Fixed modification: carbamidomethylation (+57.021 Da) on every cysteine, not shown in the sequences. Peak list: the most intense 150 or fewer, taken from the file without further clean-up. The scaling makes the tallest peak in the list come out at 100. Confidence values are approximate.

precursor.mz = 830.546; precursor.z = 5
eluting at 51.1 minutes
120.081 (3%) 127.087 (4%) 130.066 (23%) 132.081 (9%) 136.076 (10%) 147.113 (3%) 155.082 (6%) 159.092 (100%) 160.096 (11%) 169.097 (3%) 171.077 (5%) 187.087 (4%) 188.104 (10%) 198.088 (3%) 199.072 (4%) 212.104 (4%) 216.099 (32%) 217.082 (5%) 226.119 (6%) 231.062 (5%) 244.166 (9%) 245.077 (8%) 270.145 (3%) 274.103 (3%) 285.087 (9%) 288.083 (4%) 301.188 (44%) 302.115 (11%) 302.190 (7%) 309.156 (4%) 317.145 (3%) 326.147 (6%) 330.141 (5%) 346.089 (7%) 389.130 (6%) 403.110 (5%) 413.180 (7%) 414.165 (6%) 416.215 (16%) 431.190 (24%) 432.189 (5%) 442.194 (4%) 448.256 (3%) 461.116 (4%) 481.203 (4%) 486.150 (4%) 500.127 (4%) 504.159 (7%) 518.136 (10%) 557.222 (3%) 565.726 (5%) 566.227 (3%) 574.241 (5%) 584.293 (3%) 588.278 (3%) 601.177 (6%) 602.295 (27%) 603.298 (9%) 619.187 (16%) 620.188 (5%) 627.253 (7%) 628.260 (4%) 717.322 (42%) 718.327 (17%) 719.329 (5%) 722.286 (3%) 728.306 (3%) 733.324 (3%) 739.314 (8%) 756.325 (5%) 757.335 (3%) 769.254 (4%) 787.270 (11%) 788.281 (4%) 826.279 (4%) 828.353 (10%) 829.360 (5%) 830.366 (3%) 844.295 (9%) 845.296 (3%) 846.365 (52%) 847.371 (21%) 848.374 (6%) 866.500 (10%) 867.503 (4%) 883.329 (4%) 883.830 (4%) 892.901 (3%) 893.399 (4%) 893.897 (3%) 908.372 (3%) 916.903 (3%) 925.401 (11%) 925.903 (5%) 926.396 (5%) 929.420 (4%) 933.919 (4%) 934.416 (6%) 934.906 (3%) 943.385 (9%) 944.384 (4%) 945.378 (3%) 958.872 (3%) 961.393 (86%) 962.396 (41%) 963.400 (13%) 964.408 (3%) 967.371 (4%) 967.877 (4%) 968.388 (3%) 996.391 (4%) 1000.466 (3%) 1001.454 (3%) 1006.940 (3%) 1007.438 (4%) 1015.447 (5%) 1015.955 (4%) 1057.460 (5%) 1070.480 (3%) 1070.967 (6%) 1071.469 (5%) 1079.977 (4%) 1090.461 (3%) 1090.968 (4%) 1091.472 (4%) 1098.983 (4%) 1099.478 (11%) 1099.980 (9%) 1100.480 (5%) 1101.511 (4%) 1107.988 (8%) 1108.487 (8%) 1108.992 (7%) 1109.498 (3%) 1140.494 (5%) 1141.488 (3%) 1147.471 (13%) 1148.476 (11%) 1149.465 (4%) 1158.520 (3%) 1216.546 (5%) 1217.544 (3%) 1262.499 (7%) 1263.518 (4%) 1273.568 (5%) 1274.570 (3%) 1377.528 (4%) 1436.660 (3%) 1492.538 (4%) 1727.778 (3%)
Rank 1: NTNTPNNWDTAFGHPQAYQGPATGDDDDWDEDWDGPK as its M+1 isotope
Conf.: high
Modifications: none
Formula: C179H239N49O67
Matched intensity: 76%
Protein match: Sorting nexin-9 (SNX9, Q9Y5X1)
Protein positions: 137-173
Protein's organism: Homo sapiens
Order not shown by the fragments: N1-T2, P5-N7, W8-A17, Q19-G20, P21-A22, T23-D26
Fragment assignments:
120.081 → imm(F)
127.087 → GP-CO internal
136.076 → imm(Y)
147.113 → y1
155.082 → GP internal
159.092 → imm(W)
160.096 → imm(W) 13C
169.097 → PA internal
188.104 → a2
198.088 → b2-H2O
199.072 → b2-NH3
212.104 → PN internal
216.099 → b2
217.082 → DT internal
226.119 → PQ internal
231.062 → DD internal
244.166 → y2
245.077 → DE internal
270.145 → PAT internal
274.103 → TGD internal
288.083 → GDD internal
301.188 → y3
302.115 → WD internal
302.190 → y3 13C
317.145 → TNT internal
326.147 → PNN internal
330.141 → b3
346.089 → DDD internal
389.130 → TGDD internal
403.110 → GDDD internal
413.180 → b4-H2O
414.165 → b4-NH3
416.215 → y4
431.190 → b4
442.194 → PATGD internal
461.116 → DDDD internal
481.203 → y8++
557.222 → PATGDD internal
565.726 → y9-NH3++
566.227 → y9-NH3++ 13C
574.241 → y9++
588.278 → PQAYQ internal
602.295 → y5
603.298 → y5 13C
627.253 → PNNWD internal
628.260 → PNNWD internal 13C
717.322 → y6
718.327 → y6 13C
719.329 → y6 13C2
728.306 → PNNWDT internal
756.325 → b7
757.335 → b7 13C
828.353 → y7-H2O
829.360 → y7-H2O 13C
830.366 → y7-H2O 13C2
846.365 → y7
847.371 → y7 13C
848.374 → y7 13C2
883.329 → y15++
883.830 → y15++ 13C
925.401 → b17-NH3++
925.903 → b17-NH3++ 13C
933.919 → b17++
934.416 → b17++ 13C
943.385 → y8-H2O
944.384 → y8-H2O 13C
961.393 → y8
962.396 → y8 13C
963.400 → y8 13C2
964.408 → y8 13C3
967.371 → y17++
967.877 → y17++ 13C
1006.940 → b18-NH3++
1007.438 → b18-NH3++ 13C
1015.447 → b18++
1015.955 → b18++ 13C
1070.967 → b19-NH3++
1071.469 → b19-NH3++ 13C
1098.983 → b20-H2O++
1099.478 → b20-NH3++
1099.980 → b20-NH3++ 13C
1100.480 → b20-NH3++ 13C2
1107.988 → b20++
1108.487 → b20++ 13C
1108.992 → b20++ 13C2
1109.498 → b20++ 13C3
1147.471 → y9
1148.476 → y9 13C
1262.499 → y10
1377.528 → y11

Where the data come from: Sample organism: Homo sapiens. The proteins underwent trypsin digestion. Method used for fragmentation: HCD.